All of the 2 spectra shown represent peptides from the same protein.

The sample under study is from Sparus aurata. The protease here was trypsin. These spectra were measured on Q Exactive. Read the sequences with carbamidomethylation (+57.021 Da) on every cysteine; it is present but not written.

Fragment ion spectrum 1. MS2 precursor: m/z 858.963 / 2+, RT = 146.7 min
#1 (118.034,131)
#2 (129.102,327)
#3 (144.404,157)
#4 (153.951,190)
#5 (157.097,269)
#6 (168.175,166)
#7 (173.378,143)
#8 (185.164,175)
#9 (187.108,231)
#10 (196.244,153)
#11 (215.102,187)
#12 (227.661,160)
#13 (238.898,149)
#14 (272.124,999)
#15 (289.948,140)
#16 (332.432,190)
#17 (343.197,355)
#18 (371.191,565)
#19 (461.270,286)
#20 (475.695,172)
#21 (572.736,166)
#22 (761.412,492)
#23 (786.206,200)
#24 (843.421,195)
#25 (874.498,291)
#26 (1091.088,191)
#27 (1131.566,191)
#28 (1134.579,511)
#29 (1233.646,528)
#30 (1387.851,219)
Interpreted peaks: 461.270 y4 | 761.412 y7 | 874.498 y8 | 1134.579 y10 | 1233.646 y11 | 157.097 b2 | 272.124 b3 | 371.191 b4 | 843.421 b8 | 129.102 a2 | 343.197 a4 | 187.108 internal-VD-CO | 215.102 internal-VD
Candidate: GVDVIVEMLSNVNLSK
Match confidence: 99%
Not ruled out: none

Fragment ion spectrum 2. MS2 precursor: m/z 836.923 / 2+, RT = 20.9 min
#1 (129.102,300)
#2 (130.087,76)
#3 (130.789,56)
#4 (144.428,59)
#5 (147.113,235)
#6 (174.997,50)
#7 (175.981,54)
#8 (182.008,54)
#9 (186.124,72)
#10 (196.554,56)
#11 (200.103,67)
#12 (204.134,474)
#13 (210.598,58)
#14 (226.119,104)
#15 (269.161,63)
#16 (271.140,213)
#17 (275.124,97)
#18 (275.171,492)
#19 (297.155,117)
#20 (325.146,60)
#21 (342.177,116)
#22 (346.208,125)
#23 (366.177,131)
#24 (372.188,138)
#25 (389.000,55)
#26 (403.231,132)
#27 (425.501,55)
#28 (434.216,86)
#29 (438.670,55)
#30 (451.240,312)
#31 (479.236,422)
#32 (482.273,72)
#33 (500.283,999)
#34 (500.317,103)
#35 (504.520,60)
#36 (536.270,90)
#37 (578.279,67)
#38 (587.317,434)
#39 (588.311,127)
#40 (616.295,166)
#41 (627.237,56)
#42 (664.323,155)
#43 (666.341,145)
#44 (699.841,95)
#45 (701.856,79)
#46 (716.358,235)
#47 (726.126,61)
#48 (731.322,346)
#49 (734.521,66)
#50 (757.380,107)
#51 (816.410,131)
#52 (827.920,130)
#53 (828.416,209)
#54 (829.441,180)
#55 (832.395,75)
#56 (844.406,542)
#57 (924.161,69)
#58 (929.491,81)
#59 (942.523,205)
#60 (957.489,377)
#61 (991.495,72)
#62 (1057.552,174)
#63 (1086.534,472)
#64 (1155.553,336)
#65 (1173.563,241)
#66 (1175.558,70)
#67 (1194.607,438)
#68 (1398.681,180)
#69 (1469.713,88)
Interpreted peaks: 147.113 y1 | 204.134 y2 | 275.171 y3 | 346.208 y4 | 403.231 y5 | 500.283 y6 | 587.317 y7 | 716.358 y8 | 829.441 y9 | 942.523 y10 | 1057.552 y11 | 1194.607 y12 | 666.341 y13^2+ | 701.856 y14^2+ | 271.140 b3 | 342.177 b4 | 479.236 b5 | 616.295 b6 | 731.322 b7 | 844.406 b8 | 957.489 b9 | 1086.534 b10 | 1173.563 b11 | 664.323 b13^2+ | 1398.681 b14 | 699.841 b14^2+ | 1469.713 b15 | 129.102 y1-H2O | 130.087 y1-NH3 | 186.124 y2-H2O | 757.380 y15-NH3^2+ | 1155.553 b11-H2O | 578.279 b11-H2O^2+ | 451.240 a5 | 816.410 a8 | 929.491 a9 | 827.920 precursor-H2O^2+ | 828.416 precursor-NH3^2+ | 200.103 internal-AQ | 226.119 internal-PGA | 275.124 internal-HH | 297.155 internal-PGAA | 366.177 internal-HDI
Candidate: AAQAHHDIIESPGAAGK
Match confidence: 99%
Not ruled out: none

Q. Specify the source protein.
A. Crystallin, zeta (quinone reductase) (CRYZ, A0A671VR93).

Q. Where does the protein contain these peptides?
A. GVDVIVEMLSNVNLSK (217-232), AAQAHHDIIESPGAAGK (308-324).

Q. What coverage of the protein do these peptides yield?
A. 33 of 329 residues (10%).